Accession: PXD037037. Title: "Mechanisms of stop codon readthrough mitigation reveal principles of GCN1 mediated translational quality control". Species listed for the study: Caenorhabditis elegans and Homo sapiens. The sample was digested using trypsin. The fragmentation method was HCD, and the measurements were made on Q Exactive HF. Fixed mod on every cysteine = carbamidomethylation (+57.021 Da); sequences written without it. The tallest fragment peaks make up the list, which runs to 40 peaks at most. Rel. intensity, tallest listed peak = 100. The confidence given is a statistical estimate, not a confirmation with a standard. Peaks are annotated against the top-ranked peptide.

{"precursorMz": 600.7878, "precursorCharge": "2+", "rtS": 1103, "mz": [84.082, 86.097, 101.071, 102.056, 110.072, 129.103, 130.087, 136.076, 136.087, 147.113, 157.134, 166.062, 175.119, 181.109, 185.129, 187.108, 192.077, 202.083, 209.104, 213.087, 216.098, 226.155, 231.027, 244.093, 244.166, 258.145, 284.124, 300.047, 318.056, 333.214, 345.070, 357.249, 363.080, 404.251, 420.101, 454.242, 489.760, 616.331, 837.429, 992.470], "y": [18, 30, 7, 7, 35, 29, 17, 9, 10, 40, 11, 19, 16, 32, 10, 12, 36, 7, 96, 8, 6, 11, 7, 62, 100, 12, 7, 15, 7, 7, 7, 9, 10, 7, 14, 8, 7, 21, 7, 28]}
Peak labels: y1 = 147.113; y9 = 992.470; b2 = 209.104; y1-H2O = 129.103; y1-NH3 = 130.087; y2-H2O = 258.145; a2 = 181.109; imm. K-NH3 = 84.082; imm. E = 102.056; imm. H = 110.072
Proposed peptide: AHPASFANEEK (toss-up)
Neutral mass: 1199.561 Da